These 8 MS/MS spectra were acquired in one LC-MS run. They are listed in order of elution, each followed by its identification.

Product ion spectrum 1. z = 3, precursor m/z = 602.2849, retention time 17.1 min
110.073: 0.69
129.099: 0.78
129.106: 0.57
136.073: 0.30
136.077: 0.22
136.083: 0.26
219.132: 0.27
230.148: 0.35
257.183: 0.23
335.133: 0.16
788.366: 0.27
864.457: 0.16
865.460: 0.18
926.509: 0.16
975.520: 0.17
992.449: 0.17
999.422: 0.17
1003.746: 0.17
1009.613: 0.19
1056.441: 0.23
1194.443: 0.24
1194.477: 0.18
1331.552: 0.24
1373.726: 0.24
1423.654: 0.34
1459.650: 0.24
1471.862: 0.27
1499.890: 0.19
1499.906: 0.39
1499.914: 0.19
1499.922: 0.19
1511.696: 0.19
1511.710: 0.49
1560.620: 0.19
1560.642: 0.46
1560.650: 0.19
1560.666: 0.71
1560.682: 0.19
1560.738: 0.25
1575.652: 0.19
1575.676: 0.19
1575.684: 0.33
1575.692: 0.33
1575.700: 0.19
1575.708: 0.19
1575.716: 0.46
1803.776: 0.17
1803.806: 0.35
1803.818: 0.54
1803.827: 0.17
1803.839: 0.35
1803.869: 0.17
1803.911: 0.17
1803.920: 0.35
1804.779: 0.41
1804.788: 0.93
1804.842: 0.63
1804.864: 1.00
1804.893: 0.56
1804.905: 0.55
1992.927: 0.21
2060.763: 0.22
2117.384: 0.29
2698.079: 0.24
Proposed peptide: TKYGNM[+15.9949]TEDHVMHLL
Reliability: 90%
Could also be: none in contention
Theoretical neutral mass: 1803.8284 Da
Identified fragments:
ion	m/z
imm. H	110.07
imm. Y	136.08
b(2)	230.15
y(13)++	788.37
y(7)	864.46
y(7) M+1	865.46
y(8)-H2O	975.52
b(9)-CH4SO	992.45
b(9)	1056.44
b(12)	1423.65
y(13)-CH4SO	1511.71
b(13)	1560.65
y(13)	1575.69
p	1804.86

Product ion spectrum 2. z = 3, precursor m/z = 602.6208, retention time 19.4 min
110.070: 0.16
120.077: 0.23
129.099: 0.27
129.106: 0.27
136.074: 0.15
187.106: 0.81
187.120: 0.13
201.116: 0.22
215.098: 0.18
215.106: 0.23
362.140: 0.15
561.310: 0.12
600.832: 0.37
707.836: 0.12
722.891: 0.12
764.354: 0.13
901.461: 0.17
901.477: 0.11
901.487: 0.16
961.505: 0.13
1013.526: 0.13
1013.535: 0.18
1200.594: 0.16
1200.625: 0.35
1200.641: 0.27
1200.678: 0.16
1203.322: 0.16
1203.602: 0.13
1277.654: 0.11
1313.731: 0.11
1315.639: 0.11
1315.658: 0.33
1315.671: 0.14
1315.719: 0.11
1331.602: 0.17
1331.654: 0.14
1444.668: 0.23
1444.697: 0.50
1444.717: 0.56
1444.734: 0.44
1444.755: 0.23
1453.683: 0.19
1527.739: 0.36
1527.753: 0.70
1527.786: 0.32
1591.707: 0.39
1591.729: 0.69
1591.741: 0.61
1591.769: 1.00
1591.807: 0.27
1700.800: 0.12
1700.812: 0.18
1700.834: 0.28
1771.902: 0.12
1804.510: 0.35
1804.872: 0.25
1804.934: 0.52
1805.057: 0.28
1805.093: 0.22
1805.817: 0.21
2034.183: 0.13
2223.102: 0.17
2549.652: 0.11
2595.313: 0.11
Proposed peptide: DVM[+15.9949]EDAVEDRLDRNL
Reliability: 90%
Could also be: none in contention
Theoretical neutral mass: 1804.8261 Da
Identified fragments:
ion	m/z
a(2)	187.11
b(2)	215.11
b(3)	362.14
y(10)++	600.83
y(7)	901.49
y(8)-NH3	1013.53
y(10)	1200.64
y(11)	1315.66
y(12)	1444.70
y(13)-CH4SO	1527.74
y(13)	1591.74
p	1805.82

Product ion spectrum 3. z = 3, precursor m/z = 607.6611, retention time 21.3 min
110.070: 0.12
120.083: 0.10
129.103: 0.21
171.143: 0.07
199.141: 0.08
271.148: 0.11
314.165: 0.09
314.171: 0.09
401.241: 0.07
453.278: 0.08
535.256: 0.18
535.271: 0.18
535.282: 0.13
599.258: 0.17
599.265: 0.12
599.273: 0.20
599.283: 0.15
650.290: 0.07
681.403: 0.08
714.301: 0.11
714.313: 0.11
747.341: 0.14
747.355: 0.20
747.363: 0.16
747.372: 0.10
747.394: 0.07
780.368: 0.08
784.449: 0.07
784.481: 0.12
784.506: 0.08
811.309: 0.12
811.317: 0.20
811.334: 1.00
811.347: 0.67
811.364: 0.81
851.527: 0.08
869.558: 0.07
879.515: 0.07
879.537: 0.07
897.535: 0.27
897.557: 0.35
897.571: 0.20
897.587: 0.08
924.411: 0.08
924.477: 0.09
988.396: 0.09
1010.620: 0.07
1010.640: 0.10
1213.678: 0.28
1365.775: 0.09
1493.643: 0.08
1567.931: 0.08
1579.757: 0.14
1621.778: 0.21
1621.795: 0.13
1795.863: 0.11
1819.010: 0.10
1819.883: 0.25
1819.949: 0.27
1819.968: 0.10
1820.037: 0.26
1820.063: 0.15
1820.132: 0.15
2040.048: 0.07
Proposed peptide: VVDLKQTIIPDYRNM[+15.9949]
Reliability: 99%
Could also be: none in contention
Theoretical neutral mass: 1819.9502 Da
Identified fragments:
ion	m/z
b(2)	199.14
b(3)	314.17
y(4)-CH4SO	535.26
y(4)	599.26
y(5)-CH4SO	650.29
y(6)-CH4SO	747.34
b(7)	784.45
y(6)	811.33
b(8)-H2O	879.54
b(8)	897.54
y(7)	924.41
b(9)	1010.62

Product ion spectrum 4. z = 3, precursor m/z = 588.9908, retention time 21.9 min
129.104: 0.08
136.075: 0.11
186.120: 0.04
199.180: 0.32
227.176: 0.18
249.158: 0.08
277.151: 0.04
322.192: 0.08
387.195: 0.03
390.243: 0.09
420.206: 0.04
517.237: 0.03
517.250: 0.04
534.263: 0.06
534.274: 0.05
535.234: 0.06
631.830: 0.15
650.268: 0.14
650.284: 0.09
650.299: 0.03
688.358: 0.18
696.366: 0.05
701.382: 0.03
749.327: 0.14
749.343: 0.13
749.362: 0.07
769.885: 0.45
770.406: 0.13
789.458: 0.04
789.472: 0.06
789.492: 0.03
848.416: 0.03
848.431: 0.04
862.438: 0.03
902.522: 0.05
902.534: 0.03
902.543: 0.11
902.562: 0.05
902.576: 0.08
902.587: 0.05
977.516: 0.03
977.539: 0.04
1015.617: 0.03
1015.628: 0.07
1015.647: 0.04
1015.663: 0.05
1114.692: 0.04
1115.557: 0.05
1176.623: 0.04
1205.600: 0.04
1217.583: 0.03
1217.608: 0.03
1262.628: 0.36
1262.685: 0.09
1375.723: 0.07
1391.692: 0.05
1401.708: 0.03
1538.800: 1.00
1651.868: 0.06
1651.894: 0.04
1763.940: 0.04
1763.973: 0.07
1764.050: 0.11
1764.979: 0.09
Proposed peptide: LIYLGSNRASGVPDRF
Reliability: 99%
Could also be: none in contention
Theoretical neutral mass: 1763.9319 Da
Identified fragments:
ion	m/z
imm. Y	136.08
a(2)	199.18
b(2)	227.18
internal-IY-CO	249.16
internal-IY	277.15
y(2)	322.19
b(3)	390.24
y(4)-NH3	517.24
y(4)	534.26
y(12)++	631.83
y(13)++	688.36
y(14)++	769.89
y(8)	848.43
b(11)-NH3	1115.56
y(11)	1205.60
y(12)	1262.63
y(13)	1375.72
y(14)	1538.80
y(15)	1651.87

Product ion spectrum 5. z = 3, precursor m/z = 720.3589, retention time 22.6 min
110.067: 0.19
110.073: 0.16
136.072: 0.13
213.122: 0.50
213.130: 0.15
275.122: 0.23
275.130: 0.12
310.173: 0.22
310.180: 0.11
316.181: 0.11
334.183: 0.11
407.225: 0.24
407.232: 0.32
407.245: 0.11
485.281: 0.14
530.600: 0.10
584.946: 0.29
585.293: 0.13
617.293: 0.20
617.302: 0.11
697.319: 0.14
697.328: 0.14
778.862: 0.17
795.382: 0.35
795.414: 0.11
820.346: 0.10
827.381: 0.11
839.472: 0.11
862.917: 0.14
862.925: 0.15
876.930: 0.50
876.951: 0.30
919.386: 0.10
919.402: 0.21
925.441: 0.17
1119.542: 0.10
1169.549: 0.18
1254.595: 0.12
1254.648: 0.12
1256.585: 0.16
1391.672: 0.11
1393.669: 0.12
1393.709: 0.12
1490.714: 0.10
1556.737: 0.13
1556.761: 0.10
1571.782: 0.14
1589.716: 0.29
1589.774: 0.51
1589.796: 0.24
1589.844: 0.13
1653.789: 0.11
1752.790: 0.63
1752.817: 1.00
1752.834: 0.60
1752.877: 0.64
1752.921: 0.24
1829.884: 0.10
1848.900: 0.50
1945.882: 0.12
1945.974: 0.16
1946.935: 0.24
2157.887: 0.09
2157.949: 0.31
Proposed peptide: VPHHGFEDWSQIRYPPPP
Reliability: 90%
Could also be: none in contention
Theoretical neutral mass: 2158.0385 Da
Identified fragments:
ion	m/z
imm. H	110.07
y(2)	213.12
y(3)	310.17
b(3)-H2O	316.18
b(3)	334.18
y(4)	407.23
internal-SQIR	485.28
b(13)++	795.38
y(7)	839.47
b(14)++	876.93
b(8)	919.40
b(15)++	925.44
b(13)-H2O	1571.78
b(13)	1589.77
b(14)	1752.82
y(16)-NH3	1945.88
b(16)	1946.94

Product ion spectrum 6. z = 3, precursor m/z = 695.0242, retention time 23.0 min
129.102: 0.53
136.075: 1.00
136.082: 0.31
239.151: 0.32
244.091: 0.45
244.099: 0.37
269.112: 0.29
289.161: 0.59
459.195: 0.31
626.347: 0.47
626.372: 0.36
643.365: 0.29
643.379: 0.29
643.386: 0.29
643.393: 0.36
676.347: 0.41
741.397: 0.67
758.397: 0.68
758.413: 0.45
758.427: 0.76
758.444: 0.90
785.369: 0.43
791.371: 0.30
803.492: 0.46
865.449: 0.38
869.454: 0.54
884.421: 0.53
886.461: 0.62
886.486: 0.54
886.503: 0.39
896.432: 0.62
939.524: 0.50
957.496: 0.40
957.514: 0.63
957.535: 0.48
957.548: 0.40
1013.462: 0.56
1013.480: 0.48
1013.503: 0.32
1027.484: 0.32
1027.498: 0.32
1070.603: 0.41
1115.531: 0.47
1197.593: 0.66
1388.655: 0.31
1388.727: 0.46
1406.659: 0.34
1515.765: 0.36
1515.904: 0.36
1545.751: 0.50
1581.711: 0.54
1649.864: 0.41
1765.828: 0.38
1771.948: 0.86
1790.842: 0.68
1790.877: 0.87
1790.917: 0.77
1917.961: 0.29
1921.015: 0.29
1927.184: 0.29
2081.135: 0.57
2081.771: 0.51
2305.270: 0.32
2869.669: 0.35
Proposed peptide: VPKDEEWELAQDQLIRN
Reliability: 90%
Could also be: none in contention
Theoretical neutral mass: 2082.0382 Da
Identified fragments:
ion	m/z
y(2)	289.16
y(5)-NH3	626.37
y(5)	643.39
y(6)-NH3	741.40
y(6)	758.41
y(7)-NH3	869.45
b(7)	884.42
y(7)	886.49
y(8)-H2O	939.52
y(8)	957.51
b(8)	1013.46
y(9)	1070.60
b(10)	1197.59

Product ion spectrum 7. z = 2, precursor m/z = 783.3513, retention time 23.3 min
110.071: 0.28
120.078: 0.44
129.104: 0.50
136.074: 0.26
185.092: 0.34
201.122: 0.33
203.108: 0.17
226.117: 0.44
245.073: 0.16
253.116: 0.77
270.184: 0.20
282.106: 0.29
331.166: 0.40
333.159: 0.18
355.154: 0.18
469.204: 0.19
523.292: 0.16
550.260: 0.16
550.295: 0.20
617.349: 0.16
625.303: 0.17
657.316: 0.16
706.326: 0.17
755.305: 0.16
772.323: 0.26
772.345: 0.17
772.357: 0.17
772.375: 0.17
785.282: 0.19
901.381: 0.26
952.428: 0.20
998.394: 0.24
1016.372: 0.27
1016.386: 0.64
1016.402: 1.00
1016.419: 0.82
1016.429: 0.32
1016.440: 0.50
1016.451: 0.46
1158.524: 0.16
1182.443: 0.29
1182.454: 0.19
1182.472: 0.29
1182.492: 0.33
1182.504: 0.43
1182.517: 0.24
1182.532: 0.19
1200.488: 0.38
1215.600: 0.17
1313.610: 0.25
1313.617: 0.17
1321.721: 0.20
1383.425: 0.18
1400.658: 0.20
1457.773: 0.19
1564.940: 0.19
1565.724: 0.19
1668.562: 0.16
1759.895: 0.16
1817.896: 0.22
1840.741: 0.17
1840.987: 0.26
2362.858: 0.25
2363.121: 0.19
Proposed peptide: VPQENGM[+15.9949]EDPSISF
Reliability: 99%
Could also be: none in contention
Theoretical neutral mass: 1564.6715 Da
Identified fragments:
ion	m/z
imm. F	120.08
y(2)	253.12
internal-PQEN	469.20
b(5)-H2O	550.26
y(5)	550.30
b(6)	625.30
b(7)-NH3	755.31
b(7)	772.32
b(8)	901.38
y(9)	998.39
b(9)	1016.40
b(11)-H2O	1182.47
b(11)	1200.49
b(12)	1313.61

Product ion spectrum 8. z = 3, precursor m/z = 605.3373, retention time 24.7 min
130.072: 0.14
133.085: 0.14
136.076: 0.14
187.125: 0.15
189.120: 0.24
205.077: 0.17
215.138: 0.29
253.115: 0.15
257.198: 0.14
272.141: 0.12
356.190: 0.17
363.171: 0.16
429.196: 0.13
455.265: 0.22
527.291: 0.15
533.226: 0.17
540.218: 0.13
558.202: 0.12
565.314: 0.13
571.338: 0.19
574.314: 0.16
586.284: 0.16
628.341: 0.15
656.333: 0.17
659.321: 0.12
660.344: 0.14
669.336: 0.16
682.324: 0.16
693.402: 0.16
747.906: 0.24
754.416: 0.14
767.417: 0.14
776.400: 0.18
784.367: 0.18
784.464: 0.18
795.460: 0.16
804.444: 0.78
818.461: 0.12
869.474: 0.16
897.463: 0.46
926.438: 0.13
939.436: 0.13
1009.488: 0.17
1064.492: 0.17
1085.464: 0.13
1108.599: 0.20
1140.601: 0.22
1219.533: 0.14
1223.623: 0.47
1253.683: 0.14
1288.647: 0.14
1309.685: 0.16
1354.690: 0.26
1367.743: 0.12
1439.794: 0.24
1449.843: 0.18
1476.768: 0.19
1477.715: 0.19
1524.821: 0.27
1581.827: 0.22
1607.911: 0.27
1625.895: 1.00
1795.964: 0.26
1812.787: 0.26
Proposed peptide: INQYHQLKDITLGTLG
Reliability: 99%
Could also be: none in contention
Theoretical neutral mass: 1812.9734 Da
Identified fragments:
ion	m/z
imm. Y	136.08
y(2)	189.12
b(3)	356.19
internal-QYH	429.20
y(11)-NH3++	571.34
b(5)	656.33
b(11)-NH3++	669.34
b(13)-NH3++	754.42
b(6)	784.37
b(14)-H2O++	804.44
a(7)	869.47
b(7)	897.46
b(9)	1140.60
b(10)	1253.68
b(11)	1354.69
b(13)	1524.82
b(14)-H2O	1607.91
b(14)	1625.90

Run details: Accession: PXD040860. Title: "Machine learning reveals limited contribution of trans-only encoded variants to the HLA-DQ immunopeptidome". This one is from Homo sapiens. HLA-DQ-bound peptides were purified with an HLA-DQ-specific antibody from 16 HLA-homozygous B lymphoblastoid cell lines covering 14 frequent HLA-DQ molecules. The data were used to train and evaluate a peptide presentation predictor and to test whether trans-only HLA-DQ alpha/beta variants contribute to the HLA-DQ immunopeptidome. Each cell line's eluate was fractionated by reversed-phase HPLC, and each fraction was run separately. Conditions of this sample: run type: fraction series; strain: IHW09063; material: HLA-homozygous B lymphoblastoid cells; medium: RPMI with 15% fetal bovine serum and sodium pyruvate; extract: HLA-DQ-bound peptides (SPVL3 antibody affinity eluate); fraction: RP-HPLC fraction 22. Enzyme field: none; sample not digested. Analysis was carried out on TripleTOF 5600.